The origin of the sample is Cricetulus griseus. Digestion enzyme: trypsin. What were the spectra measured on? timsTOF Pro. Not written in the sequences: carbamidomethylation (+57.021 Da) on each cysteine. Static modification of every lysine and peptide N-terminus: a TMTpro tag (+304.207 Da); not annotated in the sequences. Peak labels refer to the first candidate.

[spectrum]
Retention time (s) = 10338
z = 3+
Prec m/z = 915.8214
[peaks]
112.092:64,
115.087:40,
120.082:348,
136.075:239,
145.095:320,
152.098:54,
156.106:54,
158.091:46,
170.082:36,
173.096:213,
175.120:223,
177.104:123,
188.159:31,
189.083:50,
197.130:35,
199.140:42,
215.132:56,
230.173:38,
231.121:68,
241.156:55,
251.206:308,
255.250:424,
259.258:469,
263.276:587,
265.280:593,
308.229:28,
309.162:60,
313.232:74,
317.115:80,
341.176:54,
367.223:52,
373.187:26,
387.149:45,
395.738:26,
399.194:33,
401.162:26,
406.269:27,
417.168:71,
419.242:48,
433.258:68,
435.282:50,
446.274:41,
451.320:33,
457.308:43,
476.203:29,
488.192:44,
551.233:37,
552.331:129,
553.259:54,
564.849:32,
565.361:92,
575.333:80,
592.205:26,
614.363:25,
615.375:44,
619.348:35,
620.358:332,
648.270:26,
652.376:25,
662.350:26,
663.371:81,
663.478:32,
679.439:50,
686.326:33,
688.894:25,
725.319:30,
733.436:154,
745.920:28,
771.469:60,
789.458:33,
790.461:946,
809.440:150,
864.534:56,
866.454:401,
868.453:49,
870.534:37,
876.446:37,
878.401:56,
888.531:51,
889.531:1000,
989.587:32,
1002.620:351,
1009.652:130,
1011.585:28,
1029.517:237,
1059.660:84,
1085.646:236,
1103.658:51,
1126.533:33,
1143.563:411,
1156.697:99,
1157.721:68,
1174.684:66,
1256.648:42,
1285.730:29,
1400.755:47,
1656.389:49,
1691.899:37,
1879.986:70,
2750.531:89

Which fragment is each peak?
120.082 (F immonium); 136.075 (Y immonium); 158.091 (y1-NH3); 175.120 (y1); 387.149 (internal-AEDA); 406.269 (b1); 419.242 (y3); 575.333 (y5); 620.358 (b3); 733.436 (b4); 790.461 (b5); 809.440 (y7); 866.454 (y8); 889.531 (b6); 1002.620 (b7); 1029.517 (y9); 1085.646 (b8-H2O); 1103.658 (b8); 1126.533 (y10-NH3); 1143.563 (y10); 1156.697 (b9-H2O); 1174.684 (b9); 1256.648 (y11); 1285.730 (b10-H2O); 1400.755 (b11-H2O); 1879.986 (b15)

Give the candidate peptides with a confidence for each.
#1 TVDIGVITAEDALNYGFSGVMLR	0.99

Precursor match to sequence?
That is an error of +1.6 ppm, since the calculated m/z is 915.8199.